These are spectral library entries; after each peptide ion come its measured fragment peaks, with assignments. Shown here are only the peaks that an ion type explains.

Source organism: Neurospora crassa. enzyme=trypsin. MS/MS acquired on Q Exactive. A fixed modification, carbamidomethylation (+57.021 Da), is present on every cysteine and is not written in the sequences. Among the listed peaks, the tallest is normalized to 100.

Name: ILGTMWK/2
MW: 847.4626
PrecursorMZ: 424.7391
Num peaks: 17
104.054 36 imm. M
129.103 51 y1-H2O
130.087 27 y1-NH3
147.113 45 y1
159.092 99 imm. W
199.181 100 a2
227.176 16 b2
315.182 7 y2-H2O
316.165 25 y2-NH3
333.193 88 y2
464.235 18 y3
476.198 13 int. GTMW
565.283 9 y4
604.290 12 y5-H2O
622.303 61 y5
717.370 6 y6-H2O
735.386 33 y6
Estimated confidence: 0.99

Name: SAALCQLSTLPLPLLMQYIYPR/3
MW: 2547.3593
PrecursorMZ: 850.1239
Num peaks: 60
101.072 8 imm. Q
104.053 7 imm. M
131.082 9 a2
133.043 6 imm. C(cam)
136.076 11 imm. Y
159.077 22 b2
175.119 38 y1
183.150 100 int. LP-CO
201.124 5 int. LS
211.145 92 int. LP
217.137 9 int. LM-CO
230.114 35 b3
242.150 6 int. QL
245.131 9 int. LM
255.146 23 y2-NH3
260.106 14 int. MQ
272.172 70 y2
274.122 7 int. LC
289.097 27 int. CQ
292.129 5 int. QY
308.197 7 int. PLP
315.203 5 a4
324.229 34 int. LPL
325.186 6 b4-H2O
343.199 14 b4
373.190 6 int. LMQ
402.182 24 int. LCQ
405.212 7 int. QYI
418.208 11 y3-NH3
421.283 9 int. LPLP
423.171 9 int. MQY
435.236 87 y3
473.217 5 int. ALCQ
485.221 5 b5-H2O
489.211 5 int. CQLS
503.231 5 b5
515.264 6 int. LCQL
534.364 5 int. PLPLL
536.253 5 int. LMQY
548.321 33 y4
583.327 12 int. PLLMQ
613.276 9 b6-H2O
631.286 12 b6
647.355 8 y10++
711.385 50 y5
716.374 4 a7
726.359 14 b7-H2O
744.370 20 b7
746.395 8 int. PLLMQY
822.423 9 y6-NH3
839.442 52 y6
914.439 14 b9-H2O
932.447 7 b9
970.484 70 y7
1027.524 13 b10-H2O
1045.530 10 b10
1083.569 46 y8
1196.655 12 y9
1293.704 54 y10
1503.844 12 y12
Estimated confidence: 0.99

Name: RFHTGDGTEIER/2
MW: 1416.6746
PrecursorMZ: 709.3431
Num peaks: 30
102.056 6 imm. E
110.072 46 imm. H
112.087 27 imm. R-NH3
157.109 18 y1-H2O
158.093 9 y1-NH3
175.119 100 y1
285.136 8 int. FH
287.137 24 y2-NH3
400.217 5 y3-NH3
417.248 8 y3
427.699 9 b8-H2O++
492.225 7 b9-H2O++
492.718 7 b9-NH3++
501.225 8 b9++
548.761 7 b10-H2O++
557.764 7 b10++
622.293 5 b11++
687.332 30 y6-NH3
697.306 25 b6-NH3
700.339 6 parent-H2O++
700.835 62 parent-NH3++
704.356 84 y6
714.337 66 b6
876.402 10 y8
977.449 11 y9
1001.442 30 b9
1114.501 20 y10
1215.574 10 a11
1243.560 18 b11
1261.579 18 y11
Estimated confidence: 0.99

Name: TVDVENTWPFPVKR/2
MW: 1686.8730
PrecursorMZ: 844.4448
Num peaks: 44
120.081 17 imm. F
157.109 2 y1-H2O
158.093 4 y1-NH3
159.092 11 imm. W
169.134 2 int. PV-CO
173.129 63 a2
175.119 47 y1
187.108 23 int. VD-CO
197.129 2 int. PV
198.088 2 int. NT-H2O
201.124 29 b2
215.103 11 int. VD
216.098 8 int. NT
217.135 5 int. PF-CO
229.119 5 int. VE
244.093 2 int. EN
245.129 4 int. PF
298.141 5 b3-H2O
303.216 4 y2
316.151 57 b3
325.224 8 int. PVK
327.131 8 int. ENT-H2O
344.148 4 int. DVE
345.141 2 int. ENT
387.225 6 a4
397.209 2 b4-H2O
415.220 6 b4
482.312 8 y4-NH3
499.336 22 y4
526.249 4 b5-H2O
569.347 2 int. PFPVK
646.404 7 y5
726.435 7 y6-NH3
741.340 2 b7-H2O
743.458 100 y6
835.451 4 parent-H2O++
912.506 2 y7-NH3
929.541 30 y7
1030.593 15 y8
1144.630 15 y9
1256.640 4 y10-NH3
1273.676 16 y10
1372.743 2 y11
1487.760 8 y12
Estimated confidence: 0.99

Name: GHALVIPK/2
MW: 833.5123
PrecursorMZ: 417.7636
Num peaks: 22
110.072 27 imm. H
129.103 78 y1-H2O
130.087 38 y1-NH3
147.113 60 y1
167.093 45 a2
185.129 20 int. AL
185.165 3 int. LV-CO
195.088 70 b2
209.104 5 int. HA
213.161 3 int. LV
226.155 27 y2-H2O
227.139 3 y2-NH3
244.166 100 y2
248.115 6 b3-H2O
266.125 57 b3
284.198 28 int. ALV
351.215 11 a4
357.252 4 y3
379.210 46 b4
450.280 14 a5
478.278 46 b5
591.362 4 b6
Estimated confidence: 0.99